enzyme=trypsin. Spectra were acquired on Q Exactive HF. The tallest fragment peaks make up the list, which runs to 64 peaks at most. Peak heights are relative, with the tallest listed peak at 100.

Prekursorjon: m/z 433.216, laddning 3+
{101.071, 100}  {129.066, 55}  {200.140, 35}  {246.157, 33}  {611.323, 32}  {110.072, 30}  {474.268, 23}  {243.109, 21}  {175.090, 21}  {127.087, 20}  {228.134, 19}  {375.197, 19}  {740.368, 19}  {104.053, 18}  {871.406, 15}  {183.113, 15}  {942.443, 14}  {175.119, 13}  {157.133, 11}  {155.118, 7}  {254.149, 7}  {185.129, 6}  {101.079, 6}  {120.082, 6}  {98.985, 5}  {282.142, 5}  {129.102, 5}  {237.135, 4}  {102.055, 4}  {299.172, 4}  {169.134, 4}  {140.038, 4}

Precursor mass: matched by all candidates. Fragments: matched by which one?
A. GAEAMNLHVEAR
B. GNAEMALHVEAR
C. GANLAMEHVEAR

C, peptide GANLAMEHVEAR. The b and y ion matches total 6 for A, 6 for B and 10 for C.

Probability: 0.99
What each peak is:
175.119	y1
246.157	y2
375.197	y3
474.268	y4
611.323	y5
740.368	y6
871.406	y7
942.443	y8
129.066	b2
243.109	b3
101.071	a2
157.133	LA-CO internal
185.129	LA internal
200.140	NL-CO internal
228.134	NL internal
237.135	HV internal
299.172	ANL internal
102.055	immonium E
104.053	immonium M
110.072	immonium H